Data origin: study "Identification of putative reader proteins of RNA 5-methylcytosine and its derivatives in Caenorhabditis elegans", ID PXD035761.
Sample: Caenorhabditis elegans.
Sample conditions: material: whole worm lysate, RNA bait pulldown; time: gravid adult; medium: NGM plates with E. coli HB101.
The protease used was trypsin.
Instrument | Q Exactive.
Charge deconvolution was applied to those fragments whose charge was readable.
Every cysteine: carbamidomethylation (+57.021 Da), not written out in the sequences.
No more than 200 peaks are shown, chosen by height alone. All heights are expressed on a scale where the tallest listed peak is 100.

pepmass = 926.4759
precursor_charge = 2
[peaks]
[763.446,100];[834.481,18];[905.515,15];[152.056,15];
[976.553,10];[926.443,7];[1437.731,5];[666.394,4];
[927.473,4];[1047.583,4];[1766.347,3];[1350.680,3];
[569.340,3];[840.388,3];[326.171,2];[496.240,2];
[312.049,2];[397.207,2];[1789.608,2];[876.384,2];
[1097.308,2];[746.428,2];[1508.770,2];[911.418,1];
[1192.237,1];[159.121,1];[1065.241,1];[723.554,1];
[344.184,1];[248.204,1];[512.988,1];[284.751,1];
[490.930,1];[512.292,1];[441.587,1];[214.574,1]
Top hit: ETLASTSDAAAAPPPPISR
Estimated confidence: 0.99
Close rivals: none close
Mods: none; Theoretical neutral mass: 1850.9374 Da; Intensity explained: 76%; Bond coverage: 10 of 18; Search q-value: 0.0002; Precursor neutral mass: 1850.937 Da
Marked peaks:
326.171 b3-H2O
344.184 b3
397.207 b4-H2O
569.340 y5
666.394 y6
746.428 y7-NH3
763.446 y7
834.481 y8
876.384 b9
905.515 y9
976.553 y10
1047.583 y11
1350.680 y14
1437.731 y15
1508.770 y16